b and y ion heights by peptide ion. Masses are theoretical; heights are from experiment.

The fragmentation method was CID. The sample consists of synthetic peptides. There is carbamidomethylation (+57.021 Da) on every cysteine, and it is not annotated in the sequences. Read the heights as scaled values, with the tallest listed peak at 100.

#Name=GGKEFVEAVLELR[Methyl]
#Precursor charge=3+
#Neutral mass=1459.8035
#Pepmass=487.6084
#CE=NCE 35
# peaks
(186.5975,1%) "b4++"|(189.1346,12%) "y1"|(243.1452,6%) "b3"|(260.1317,2%) "b5++"|(272.6763,8%) "y4++"|
(302.2187,22%) "y2"|(309.6659,1%) "b6++"|(322.2105,9%) "y5++"|(357.7291,11%) "y6++"|(372.1878,1%) "b4"|
(374.1872,9%) "b7++"|(409.7058,21%) "b8++"|(422.2504,6%) "y7++"|(431.2613,52%) "y3"|(459.2400,100%) "b9++"|
(471.7846,16%) "y8++"|(515.7820,31%) "b10++"|(519.2562,2%) "b5"|(544.3453,56%) "y4"|(545.3188,17%) "y9++"|
(580.3033,20%) "b11++"|(609.8401,1%) "y10++"|(618.3246,7%) "b6"|(636.8453,12%) "b12++"|(643.4138,9%) "y5"|
(673.8876,5%) "y11++"|(702.3983,2%) "y12++"|(714.4509,3%) "y6"|(747.3672,4%) "b7"|(818.4043,6%) "b8"|
(917.4727,7%) "b9"
$$$$

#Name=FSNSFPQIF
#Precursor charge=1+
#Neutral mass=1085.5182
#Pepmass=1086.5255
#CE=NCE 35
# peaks
(504.2816,100%) "y4"|(583.2511,4%) "b5"|(651.3501,8%) "y5"|(738.3821,3%) "y6"|(808.3624,6%) "b7"|
(852.4250,3%) "y7"|(921.4465,37%) "b8"
$$$$

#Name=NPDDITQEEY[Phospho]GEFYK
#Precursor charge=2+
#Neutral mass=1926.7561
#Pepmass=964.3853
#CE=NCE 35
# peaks
(310.1761,7%) "y2"|(327.1299,2%) "b3"|(442.1569,14%) "b4"|(457.2445,18%) "y3"|(508.1941,2%) "y7++"|
(555.2409,23%) "b5"|(572.7154,8%) "y8++"|(586.2871,13%) "y4"|(636.7446,6%) "y9++"|(643.3086,32%) "y5"|
(656.2886,17%) "b6"|(687.2685,13%) "y10++"|(743.8105,6%) "y11++"|(784.3472,12%) "b7"|(801.3240,8%) "y12++"|
(858.8375,17%) "y13++"|(886.3383,38%) "y6"|(907.3638,98%) "y14++"|(913.3898,38%) "b8"|(1015.3809,27%) "y7"|
(1042.4324,15%) "b9"|(1144.4235,29%) "y8"|(1272.4821,3%) "y9"|(1285.4620,14%) "b10"|(1342.4835,4%) "b11"|
(1373.5297,100%) "y10"|(1471.5261,8%) "b12"|(1486.6138,21%) "y11"|(1601.6407,31%) "y12"|(1618.5945,6%) "b13"|
(1716.6676,4%) "y13"|(1781.6578,5%) "b14"
$$$$

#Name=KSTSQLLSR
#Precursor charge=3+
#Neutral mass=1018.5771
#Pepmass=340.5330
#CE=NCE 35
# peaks
(175.1190,5%) "y1"|(188.1212,14%) "y3++"|(216.1343,1%) "b2"|(244.6632,15%) "y4++"|(262.1510,36%) "y2"|
(266.6399,20%) "b5++"|(308.6925,4%) "y5++"|(317.1819,2%) "b3"|(323.1819,60%) "b6++"|(375.2350,100%) "y3"|
(379.7240,45%) "b7++"|(402.7323,3%) "y7++"|(404.2140,6%) "b4"|(423.2400,5%) "b8++"|(446.2484,3%) "y8++"|
(488.3191,41%) "y4"|(532.2725,46%) "b5"|(645.3566,16%) "b6"
$$$$

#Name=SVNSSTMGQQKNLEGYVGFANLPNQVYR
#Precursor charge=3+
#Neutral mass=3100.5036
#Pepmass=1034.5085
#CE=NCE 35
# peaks
(338.1823,3%) "y2"|(437.2507,3%) "y3"|(611.3224,1%) "y10++"|(679.3522,3%) "y5"|(689.3673,4%) "y12++"|
(752.8566,2%) "b14++"|(764.3243,2%) "b8"|(770.8990,3%) "y13++"|(776.4050,100%) "y6"|(781.3674,2%) "b15++"|
(799.4097,3%) "y14++"|(862.8990,10%) "b16++"|(863.9310,5%) "y15++"|(889.4890,16%) "y7"|(892.3829,2%) "b9"|
(912.4332,18%) "b17++"|(920.4730,1%) "y16++"|(940.9440,5%) "b18++"|(977.4945,1%) "y17++"|(1003.5320,27%) "y8"|
(1014.4782,18%) "b19++"|(1020.4415,2%) "b10"|(1041.5420,2%) "y18++"|(1049.9967,3%) "b20++"|(1074.5691,13%) "y9"|
(1105.5713,2%) "y19++"|(1107.0182,14%) "b21++"|(1148.5365,1%) "b11"|(1163.5603,88%) "b22++"|(1212.0867,2%) "b23++"|
(1221.6375,7%) "y10"|(1262.5793,4%) "b12"|(1263.6316,4%) "y22++"|(1269.1082,2%) "b24++"|(1278.6589,25%) "y11"|
(1314.1554,2%) "y23++"|(1375.6635,4%) "b13"|(1377.7274,6%) "y12"|(1382.6716,17%) "b26++"|(1464.2032,6%) "b27++"|
(1504.7061,3%) "b14"|(1597.8121,2%) "y14"|(1724.7908,2%) "b16"|(1726.8547,2%) "y15"|(1823.8593,2%) "b17"
$$$$

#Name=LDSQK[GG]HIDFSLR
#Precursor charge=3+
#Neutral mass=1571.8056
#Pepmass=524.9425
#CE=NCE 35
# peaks
(175.1190,1%) "y1"|(229.1183,9%) "b2"|(375.2350,3%) "y3"|(412.2065,6%) "b6++"|(444.2089,8%) "b4"|
(468.7485,6%) "b7++"|(565.3093,16%) "y8++"|(629.3386,3%) "y9++"|(637.3304,16%) "y5"|(672.8546,100%) "y10++"|
(686.3468,2%) "b5"|(730.3680,51%) "y11++"|(750.4145,6%) "y6"|(823.4057,4%) "b6"|(887.4734,2%) "y7"
$$$$

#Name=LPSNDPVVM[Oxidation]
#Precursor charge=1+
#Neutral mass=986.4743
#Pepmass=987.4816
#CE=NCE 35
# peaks
(364.1901,2%) "y3"|(412.2191,3%) "b4"|(461.2428,45%) "y4"|(527.2460,47%) "b5"|(576.2698,5%) "y5"|
(624.2988,2%) "b6"|(690.3127,6%) "y6"|(723.3672,40%) "b7"|(777.3447,8%) "y7"|(822.4356,100%) "b8"|
(874.3975,15%) "y8"
$$$$

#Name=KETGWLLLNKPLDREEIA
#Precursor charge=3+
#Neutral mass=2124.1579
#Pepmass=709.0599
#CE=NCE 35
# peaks
(258.1448,2%) "b2"|(471.7482,12%) "y8++"|(528.2979,1%) "b9++"|(535.7957,6%) "y9++"|(592.8171,5%) "y10++"|
(602.2933,6%) "b5"|(617.3253,13%) "y5"|(640.8717,3%) "b11++"|(649.3591,6%) "y11++"|(697.4138,16%) "b12++"|
(715.3774,7%) "b6"|(732.3522,5%) "y6"|(754.9272,8%) "b13++"|(762.4432,7%) "y13++"|(828.4614,17%) "b7"|
(845.4363,4%) "y7"|(855.4828,6%) "y14++"|(883.9936,10%) "y15++"|(897.4991,5%) "b15++"|(934.5175,57%) "y16++"|
(941.5455,18%) "b8"|(942.4891,100%) "y8"|(962.0204,18%) "b16++"|(999.0388,80%) "y17++"|(1018.5624,5%) "b17++"|
(1055.5884,11%) "b9"|(1070.5841,4%) "y9"|(1183.6833,6%) "b10"|(1184.6270,9%) "y10"|(1297.7111,2%) "y11"
$$$$

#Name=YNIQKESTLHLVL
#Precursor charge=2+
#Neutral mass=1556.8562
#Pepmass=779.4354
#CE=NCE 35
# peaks
(278.1135,11%) "b2"|(391.1976,5%) "b3"|(391.7422,1%) "y7++"|(481.3133,6%) "y4"|(482.7404,2%) "b8++"|
(519.2562,5%) "b4"|(520.3110,2%) "y9++"|(594.3973,5%) "y5"|(607.8118,31%) "b10++"|(640.8823,7%) "y11++"|
(647.3511,4%) "b5"|(664.3539,36%) "b11++"|(695.4450,3%) "y6"|(697.9037,3%) "y12++"|(713.8881,100%) "b12++"|
(863.4258,2%) "b7"|(911.5197,4%) "y8"|(964.4734,2%) "b8"|(1039.6146,5%) "y9"|(1077.5575,10%) "b9"|
(1167.6732,4%) "y10"|(1214.6165,4%) "b10"|(1280.7573,2%) "y11"
$$$$

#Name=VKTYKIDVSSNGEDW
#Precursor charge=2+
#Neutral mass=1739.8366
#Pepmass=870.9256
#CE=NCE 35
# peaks
(320.1241,4%) "y2"|(329.2183,2%) "b3"|(492.2816,3%) "b4"|(506.1881,3%) "y4"|(618.3351,2%) "b11++"|
(620.3766,12%) "b5"|(646.8459,2%) "b12++"|(707.2631,7%) "y6"|(711.3672,10%) "b13++"|(733.4607,17%) "b6"|
(757.3439,2%) "y13++"|(768.8807,100%) "b14++"|(794.2952,23%) "y7"|(821.3914,7%) "y14++"|(848.4876,29%) "b7"|
(893.3635,10%) "y8"|(947.5560,45%) "b8"|(1008.3905,5%) "y9"|(1034.5880,14%) "b9"|(1121.4746,12%) "y10"|
(1235.6631,8%) "b11"|(1249.5696,6%) "y11"|(1292.6844,3%) "b12"|(1412.6328,6%) "y12"|(1421.7271,7%) "b13"|
(1513.6805,14%) "y13"|(1536.7540,2%) "b14"
$$$$